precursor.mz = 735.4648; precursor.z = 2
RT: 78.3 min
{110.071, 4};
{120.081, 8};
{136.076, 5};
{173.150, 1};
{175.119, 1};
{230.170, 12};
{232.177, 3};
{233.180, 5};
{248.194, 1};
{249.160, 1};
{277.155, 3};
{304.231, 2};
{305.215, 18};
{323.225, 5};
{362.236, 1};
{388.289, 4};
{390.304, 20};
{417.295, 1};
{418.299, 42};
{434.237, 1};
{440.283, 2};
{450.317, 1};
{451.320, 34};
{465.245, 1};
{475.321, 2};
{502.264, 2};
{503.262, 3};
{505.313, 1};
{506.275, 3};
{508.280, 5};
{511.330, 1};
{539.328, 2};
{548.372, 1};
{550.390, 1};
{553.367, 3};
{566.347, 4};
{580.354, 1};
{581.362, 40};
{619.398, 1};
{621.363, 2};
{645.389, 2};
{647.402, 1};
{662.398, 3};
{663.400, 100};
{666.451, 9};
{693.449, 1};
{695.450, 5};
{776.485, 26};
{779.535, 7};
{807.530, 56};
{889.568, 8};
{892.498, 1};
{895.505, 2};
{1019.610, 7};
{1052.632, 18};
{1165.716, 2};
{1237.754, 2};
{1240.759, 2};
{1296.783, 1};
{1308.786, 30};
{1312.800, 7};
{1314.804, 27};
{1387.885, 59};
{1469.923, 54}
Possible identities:
1. [TMTpro]-IYLLPDK[TMTpro]: very high, 99%
Chemical formula: C58[13C]14H118N10[15N]4O17 | Intensity explained: 67% | Protein: Synaptotagmin-7 (Syt7, Q62747) | Measured neutral mass: 1468.915 Da | Residues the ladder does not order: none
Identified fragments:
{110.071, 4} unknown;
{120.081, 8} unknown;
{136.076, 5} imm. Y;
{173.150, 1} unknown;
{175.119, 1} unknown;
{230.170, 12} unknown;
{232.177, 3} unknown;
{233.180, 5} unknown;
{248.194, 1} unknown;
{249.160, 1} internal YL-28;
{277.155, 3} internal YL;
{304.231, 2} unknown;
{305.215, 18} whole tag;
{323.225, 5} unknown;
{362.236, 1} unknown;
{388.289, 4} unknown;
{390.304, 20} a1;
{417.295, 1} unknown;
{418.299, 42} b1;
{434.237, 1} unknown;
{440.283, 2} unknown;
{450.317, 1} unknown;
{451.320, 34} y1;
{465.245, 1} unknown;
{475.321, 2} unknown;
{502.264, 2} unknown;
{503.262, 3} unknown;
{505.313, 1} unknown;
{506.275, 3} unknown;
{508.280, 5} unknown;
{511.330, 1} unknown;
{539.328, 2} unknown;
{548.372, 1} unknown;
{550.390, 1} unknown;
{553.367, 3} a2;
{566.347, 4} y2;
{580.354, 1} unknown;
{581.362, 40} b2;
{619.398, 1} unknown;
{621.363, 2} unknown;
{645.389, 2} y3-18;
{647.402, 1} unknown;
{662.398, 3} unknown;
{663.400, 100} y3;
{666.451, 9} a3;
{693.449, 1} unknown;
{695.450, 5} unknown;
{776.485, 26} y4;
{779.535, 7} a4;
{807.530, 56} b4;
{889.568, 8} y5;
{892.498, 1} unknown;
{895.505, 2} unknown;
{1019.610, 7} b6;
{1052.632, 18} y6;
{1165.716, 2} unknown;
{1237.754, 2} unknown;
{1240.759, 2} unknown;
{1296.783, 1} unknown;
{1308.786, 30} unknown;
{1312.800, 7} unknown;
{1314.804, 27} unknown;
{1387.885, 59} unknown;
{1469.923, 54} p

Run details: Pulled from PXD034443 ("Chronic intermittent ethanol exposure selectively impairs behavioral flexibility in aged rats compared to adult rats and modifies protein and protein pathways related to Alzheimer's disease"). The sample was sourced from Rattus norvegicus. Sample details: material: hippocampus; time: young adult (8 weeks old at start); tmt mix: ethanol gavage and water gavage rats; fraction: 16. Digested with trypsin. Data acquired on Q Exactive HF.